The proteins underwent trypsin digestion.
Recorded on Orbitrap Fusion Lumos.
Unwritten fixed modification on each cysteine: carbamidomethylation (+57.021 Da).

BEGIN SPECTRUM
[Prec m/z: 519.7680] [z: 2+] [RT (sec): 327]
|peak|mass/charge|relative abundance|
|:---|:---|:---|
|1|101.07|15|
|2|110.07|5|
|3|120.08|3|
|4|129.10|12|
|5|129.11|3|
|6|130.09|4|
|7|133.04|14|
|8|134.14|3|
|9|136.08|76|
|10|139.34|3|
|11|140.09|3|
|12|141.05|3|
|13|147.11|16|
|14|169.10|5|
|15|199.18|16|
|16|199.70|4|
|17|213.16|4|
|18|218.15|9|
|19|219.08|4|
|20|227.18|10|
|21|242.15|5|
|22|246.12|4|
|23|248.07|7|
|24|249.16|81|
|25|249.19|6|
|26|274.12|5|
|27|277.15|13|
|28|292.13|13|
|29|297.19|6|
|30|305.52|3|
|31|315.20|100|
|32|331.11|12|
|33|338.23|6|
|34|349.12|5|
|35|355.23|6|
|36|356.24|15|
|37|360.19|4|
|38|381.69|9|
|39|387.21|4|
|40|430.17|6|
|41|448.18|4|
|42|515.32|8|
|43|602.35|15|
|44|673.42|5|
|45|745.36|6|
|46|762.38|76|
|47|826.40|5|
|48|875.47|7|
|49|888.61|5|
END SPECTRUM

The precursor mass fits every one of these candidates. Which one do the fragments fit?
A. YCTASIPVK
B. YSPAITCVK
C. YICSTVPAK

Candidate C: YICSTVPAK.

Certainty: high
Matched peaks:
| m/z | ion |
|---|---|
| 129.10 | y_1-H2O |
| 130.09 | y_1-NH3 |
| 133.04 | Imm-C(cam) |
| 136.08 | Imm-Y |
| 147.11 | y_1 |
| 169.10 | int(PA) |
| 218.15 | y_2 |
| 248.07 | int(CS) |
| 249.16 | a_2 |
| 274.12 | int(IC) |
| 277.15 | b_2 |
| 297.19 | y_3-H2O |
| 315.20 | y_3 |
| 331.11 | int(CST-H2O) |
| 349.12 | int(CST) |
| 381.69 | y_7 2+ |
| 515.32 | y_5 |
| 602.35 | y_6 |
| 745.36 | y_7-NH3 |
| 762.38 | y_7 |
| 875.47 | y_8 |